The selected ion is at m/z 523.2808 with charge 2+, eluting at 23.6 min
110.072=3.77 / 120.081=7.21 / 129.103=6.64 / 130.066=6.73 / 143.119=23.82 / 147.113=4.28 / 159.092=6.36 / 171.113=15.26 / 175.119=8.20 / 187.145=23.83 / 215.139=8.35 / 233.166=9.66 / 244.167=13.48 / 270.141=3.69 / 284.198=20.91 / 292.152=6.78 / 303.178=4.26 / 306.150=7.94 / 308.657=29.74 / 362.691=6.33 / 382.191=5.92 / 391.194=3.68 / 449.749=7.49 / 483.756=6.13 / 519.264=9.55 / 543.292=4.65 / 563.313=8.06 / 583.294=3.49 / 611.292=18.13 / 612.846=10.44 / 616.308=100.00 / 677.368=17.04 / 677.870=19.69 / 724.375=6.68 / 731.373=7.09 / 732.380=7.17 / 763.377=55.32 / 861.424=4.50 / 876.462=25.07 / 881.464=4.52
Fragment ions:
* 175.119 = y1 +R
* 303.178 = y2 +Q
* 732.380 = y6
* 861.424 = y7 +E
* 159.092 = immonium W
Best candidate: ALEGVWSQR
Certainty: 0.85
Modified residues: none
Formula: C46H72N14O14
Theoretical neutral mass: 1044.5352 Da
Species: Nitratidesulfovibrio vulgaris

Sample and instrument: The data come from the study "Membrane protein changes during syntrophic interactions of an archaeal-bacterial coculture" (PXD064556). The study covers Nitratidesulfovibrio vulgaris str. Hildenborough and Methanococcus maripaludis S2. Sample details: material: whole cells; medium: CCMA medium, anaerobic, 37 °C; time: stationary phase. Cleavage enzyme: trypsin. Tandem mass spectra were obtained on Orbitrap Exploris 480 by means of HCD fragmentation.